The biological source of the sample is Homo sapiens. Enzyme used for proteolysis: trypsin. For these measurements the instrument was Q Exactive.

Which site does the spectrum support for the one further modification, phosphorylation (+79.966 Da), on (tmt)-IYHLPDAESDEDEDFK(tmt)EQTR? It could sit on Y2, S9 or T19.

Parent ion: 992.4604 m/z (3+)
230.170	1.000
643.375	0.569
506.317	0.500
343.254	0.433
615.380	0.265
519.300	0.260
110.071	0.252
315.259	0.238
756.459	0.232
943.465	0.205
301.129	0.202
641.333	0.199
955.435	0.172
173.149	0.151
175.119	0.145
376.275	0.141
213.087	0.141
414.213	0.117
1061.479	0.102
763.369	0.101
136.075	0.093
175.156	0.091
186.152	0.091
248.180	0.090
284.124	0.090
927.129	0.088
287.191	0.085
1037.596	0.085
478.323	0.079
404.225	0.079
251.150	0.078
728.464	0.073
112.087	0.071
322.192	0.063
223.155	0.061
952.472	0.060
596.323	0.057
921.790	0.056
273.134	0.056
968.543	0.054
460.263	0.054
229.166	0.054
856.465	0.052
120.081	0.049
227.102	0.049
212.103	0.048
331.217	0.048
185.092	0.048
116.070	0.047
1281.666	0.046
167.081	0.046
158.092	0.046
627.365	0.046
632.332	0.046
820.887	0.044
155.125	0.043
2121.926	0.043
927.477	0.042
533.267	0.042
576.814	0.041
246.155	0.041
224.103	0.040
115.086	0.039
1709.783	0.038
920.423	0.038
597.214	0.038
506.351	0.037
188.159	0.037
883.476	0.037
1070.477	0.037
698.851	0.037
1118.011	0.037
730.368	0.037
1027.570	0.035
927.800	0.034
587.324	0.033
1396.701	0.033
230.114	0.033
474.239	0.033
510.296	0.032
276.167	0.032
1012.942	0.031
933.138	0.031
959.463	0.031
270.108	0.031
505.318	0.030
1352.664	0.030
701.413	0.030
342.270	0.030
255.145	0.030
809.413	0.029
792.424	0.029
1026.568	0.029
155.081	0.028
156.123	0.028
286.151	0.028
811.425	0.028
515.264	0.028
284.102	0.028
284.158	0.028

Site assignment: S9 ((tmt)-IYHLPDAES(ph)DEDEDFK(tmt)EQTR). b(2) at 506.317, b(3) at 643.375 and b(4) at 756.459: consistent with S9, not with Y2. Ion(s) y(6)++ at 519.300, y(8)++ at 641.333 and y(10)++ at 763.369: match for S9, no match for T19.

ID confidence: 99%
Annotation: whole tag (230.170) | b(3) (643.375) | b(2) (506.317) | b(1) (343.254) | a(3) (615.380) | y(6)++ (519.300) | Imm-H (110.071) | a(1) (315.259) | b(4) (756.459) | internal YH (301.129) | y(8)++ (641.333) | y(14)-H3PO4++ (955.435) | y(1) (175.119) | internal PD (213.087) | internal YHL (414.213) | y(16)-H3PO4++ (1061.479) | y(10)++ (763.369) | Imm-Y (136.075) | internal PDA (284.124) | y(6) (1037.596) | a(2) (478.323) | y(3) (404.225) | internal HL (251.150) | a(4) (728.464) | Imm-R-NH3 (112.087) | b(3)++ (322.192) | internal HL-CO (223.155) | internal YH-CO (273.134) | b(6) (968.543) | Imm-F (120.081) | internal QT-H2O (212.103) | internal PD-CO (185.092) | y(8) (1281.666) | y(1)-NH3 (158.092) | y(8)-H2O++ (632.332) | y(11)++ (820.887) | y(16)-H3PO4 (2121.926) | y(4) (533.267) | y(7)++ (576.814) | y(12)-H3PO4 (1709.783) | y(9)++ (698.851) | y(17)-H3PO4++ (1118.011) | y(9) (1396.701) | internal QT (230.114) | y(6)-H2O++ (510.296) | y(2) (276.167) | y(15)-H3PO4++ (1012.942) | b(10)-H3PO4 (1352.664)